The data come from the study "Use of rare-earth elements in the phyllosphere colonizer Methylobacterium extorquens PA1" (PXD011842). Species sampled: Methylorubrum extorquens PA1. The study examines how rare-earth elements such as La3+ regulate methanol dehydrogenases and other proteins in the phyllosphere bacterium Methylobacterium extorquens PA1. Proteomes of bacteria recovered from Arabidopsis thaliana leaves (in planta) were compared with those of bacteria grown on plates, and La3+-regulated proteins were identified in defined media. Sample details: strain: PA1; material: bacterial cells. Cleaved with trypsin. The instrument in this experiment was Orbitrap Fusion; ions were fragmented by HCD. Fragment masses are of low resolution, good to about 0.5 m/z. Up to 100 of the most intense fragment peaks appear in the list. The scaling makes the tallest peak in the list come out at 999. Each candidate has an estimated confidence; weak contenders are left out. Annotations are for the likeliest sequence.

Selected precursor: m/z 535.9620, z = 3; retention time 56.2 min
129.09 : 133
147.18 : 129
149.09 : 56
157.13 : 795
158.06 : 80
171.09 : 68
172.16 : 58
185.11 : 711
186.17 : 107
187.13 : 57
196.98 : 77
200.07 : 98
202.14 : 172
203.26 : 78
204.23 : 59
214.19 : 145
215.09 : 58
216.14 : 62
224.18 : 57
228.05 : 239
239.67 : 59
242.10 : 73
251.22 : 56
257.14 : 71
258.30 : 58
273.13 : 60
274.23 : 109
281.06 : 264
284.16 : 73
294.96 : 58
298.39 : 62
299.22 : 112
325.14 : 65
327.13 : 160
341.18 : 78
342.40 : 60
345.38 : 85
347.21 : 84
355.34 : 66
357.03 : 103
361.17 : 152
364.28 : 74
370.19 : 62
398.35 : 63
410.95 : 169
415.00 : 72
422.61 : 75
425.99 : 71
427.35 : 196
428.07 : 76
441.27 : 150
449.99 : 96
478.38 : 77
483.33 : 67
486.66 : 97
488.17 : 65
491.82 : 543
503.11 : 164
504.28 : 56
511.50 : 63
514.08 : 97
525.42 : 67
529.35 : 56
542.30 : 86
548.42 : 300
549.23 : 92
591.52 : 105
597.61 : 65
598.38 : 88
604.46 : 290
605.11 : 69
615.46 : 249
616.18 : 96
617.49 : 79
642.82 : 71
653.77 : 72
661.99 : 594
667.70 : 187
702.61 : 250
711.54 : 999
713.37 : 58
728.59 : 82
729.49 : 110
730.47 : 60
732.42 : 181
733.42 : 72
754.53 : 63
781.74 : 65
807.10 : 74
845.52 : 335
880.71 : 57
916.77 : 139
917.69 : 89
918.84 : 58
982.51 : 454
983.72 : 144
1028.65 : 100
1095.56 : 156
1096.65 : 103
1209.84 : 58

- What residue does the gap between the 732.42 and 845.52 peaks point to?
  That is a gap of 113.10, so it matches leucine or isoleucine (L/I) (residue mass 113.08).

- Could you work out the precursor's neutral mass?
  A neutral mass of 1604.864 Da follows from (m/z − 1.00728) × 3.

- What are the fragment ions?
  y3 +GER at 361.17 | y5 +NE at 604.46 | y6 +Q at 732.42 | y7 +L at 845.52 | y8 +H at 982.51 | y8++ at 491.82 | y9 +L at 1095.56 | y9++ at 548.42 | y10++ +I at 605.11 | y11++ +N at 661.99 | y12++ +V at 711.54 | b2 +AL at 185.11 | b3 +V at 284.16 | b4 +N at 398.35 | b5 +I at 511.50 | y12-H2O++ at 702.61 | a2 or y1-H2O at 157.13 | y6 iso1 at 733.42 | y9 iso1 at 1096.65

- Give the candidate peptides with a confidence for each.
  ALVNILHLQNEGER
Estimated probability: 0.99